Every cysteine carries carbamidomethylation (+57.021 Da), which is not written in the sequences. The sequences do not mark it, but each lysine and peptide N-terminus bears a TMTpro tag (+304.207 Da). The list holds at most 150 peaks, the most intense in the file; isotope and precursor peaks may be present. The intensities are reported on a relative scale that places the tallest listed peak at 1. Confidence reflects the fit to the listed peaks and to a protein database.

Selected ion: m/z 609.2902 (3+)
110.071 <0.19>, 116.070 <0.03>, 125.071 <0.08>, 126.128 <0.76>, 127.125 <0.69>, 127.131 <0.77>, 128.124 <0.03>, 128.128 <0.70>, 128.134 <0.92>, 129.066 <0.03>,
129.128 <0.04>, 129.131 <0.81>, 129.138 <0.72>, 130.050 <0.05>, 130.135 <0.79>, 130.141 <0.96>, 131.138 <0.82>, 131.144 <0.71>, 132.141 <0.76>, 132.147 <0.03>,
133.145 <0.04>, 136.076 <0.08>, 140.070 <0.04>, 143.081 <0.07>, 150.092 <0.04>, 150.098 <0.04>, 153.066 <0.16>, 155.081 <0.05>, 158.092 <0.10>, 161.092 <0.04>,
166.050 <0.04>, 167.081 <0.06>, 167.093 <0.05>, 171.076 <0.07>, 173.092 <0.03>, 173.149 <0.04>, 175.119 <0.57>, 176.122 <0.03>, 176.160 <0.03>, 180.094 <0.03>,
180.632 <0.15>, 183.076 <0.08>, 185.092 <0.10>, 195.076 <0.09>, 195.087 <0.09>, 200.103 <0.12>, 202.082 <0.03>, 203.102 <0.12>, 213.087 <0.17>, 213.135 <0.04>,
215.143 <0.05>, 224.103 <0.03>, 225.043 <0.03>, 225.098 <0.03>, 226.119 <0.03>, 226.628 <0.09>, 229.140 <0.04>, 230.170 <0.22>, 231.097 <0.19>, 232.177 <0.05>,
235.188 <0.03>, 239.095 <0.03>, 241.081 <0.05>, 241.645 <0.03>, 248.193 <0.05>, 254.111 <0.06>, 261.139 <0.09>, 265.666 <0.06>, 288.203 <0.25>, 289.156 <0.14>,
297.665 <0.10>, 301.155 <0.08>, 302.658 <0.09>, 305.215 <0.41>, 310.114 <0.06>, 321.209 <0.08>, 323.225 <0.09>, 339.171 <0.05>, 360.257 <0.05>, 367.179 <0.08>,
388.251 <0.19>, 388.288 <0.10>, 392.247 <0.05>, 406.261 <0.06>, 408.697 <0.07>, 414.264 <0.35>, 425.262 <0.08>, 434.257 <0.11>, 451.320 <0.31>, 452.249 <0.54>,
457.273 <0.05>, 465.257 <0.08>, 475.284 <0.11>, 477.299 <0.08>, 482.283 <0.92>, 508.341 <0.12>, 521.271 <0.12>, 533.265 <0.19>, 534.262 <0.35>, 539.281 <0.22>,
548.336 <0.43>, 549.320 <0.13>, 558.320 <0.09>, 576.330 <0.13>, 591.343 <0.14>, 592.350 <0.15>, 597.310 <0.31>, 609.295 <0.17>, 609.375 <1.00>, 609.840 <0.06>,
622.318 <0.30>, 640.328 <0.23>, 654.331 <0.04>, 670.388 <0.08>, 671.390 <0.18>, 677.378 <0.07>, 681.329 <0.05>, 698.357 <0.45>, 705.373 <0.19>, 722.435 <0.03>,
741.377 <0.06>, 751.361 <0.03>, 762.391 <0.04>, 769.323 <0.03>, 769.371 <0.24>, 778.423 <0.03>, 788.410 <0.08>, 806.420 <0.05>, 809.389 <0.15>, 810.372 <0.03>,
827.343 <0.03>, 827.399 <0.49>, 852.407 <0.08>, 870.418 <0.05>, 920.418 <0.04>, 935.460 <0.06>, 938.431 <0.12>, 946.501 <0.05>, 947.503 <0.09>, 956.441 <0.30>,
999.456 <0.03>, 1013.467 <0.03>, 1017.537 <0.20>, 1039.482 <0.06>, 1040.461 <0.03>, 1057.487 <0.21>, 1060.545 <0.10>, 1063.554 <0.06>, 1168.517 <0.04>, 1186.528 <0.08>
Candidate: M[Oxidation]STETEETDGHLR
How sure: 0.99
Modified residues: oxidation on M1 | Chemical formula: C67[13C]7H121N19[15N]2O30S | Monoisotopic mass: 1824.8484 Da | Error: +0.2 ppm | Protein's organism: Mus musculus
Annotation:
175.12,y1
288.20,y2
425.26,y3
213.14,y3²⁺
482.28,y4
241.65,y4²⁺
597.31,y5
698.36,y6
827.40,y7
956.44,y8
1057.49,y9
1186.53,y10
452.25,b1
539.28,b2
640.33,b3
769.37,b4
870.42,b5
999.46,b6
158.09,y1-NH3
465.26,y4-NH3
681.33,y6-NH3
809.39,y7-H2O
810.37,y7-NH3
938.43,y8-H2O
1039.48,y9-H2O
1040.46,y9-NH3
1168.52,y10-H2O
475.28,b2-CH4SO
521.27,b2-H2O
576.33,b3-CH4SO
622.32,b3-H2O
705.37,b4-CH4SO
751.36,b4-H2O
806.42,b5-CH4SO
852.41,b5-H2O
935.46,b6-CH4SO
741.38,a4
167.09,int(GH-CO)
195.09,int(GH)
203.10,int(TE-CO)
213.09,int(TE-H2O)
231.10,int(TE)
310.11,int(DGH)
110.07,H immonium
305.22,cleaved tag
126.13,reporter
127.13,reporter
127.13,reporter
128.12,reporter
128.13,reporter
128.13,reporter
129.13,reporter
129.13,reporter
129.14,reporter
130.14,reporter
130.14,reporter
131.14,reporter
131.14,reporter
132.14,reporter
132.15,reporter
133.15,reporter
176.12,y1 13C

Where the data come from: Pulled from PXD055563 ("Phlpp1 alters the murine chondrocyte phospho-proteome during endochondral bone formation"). Sample species: Mus musculus. Digestion of the proteins employed trypsin. Recorded on Orbitrap Fusion Lumos.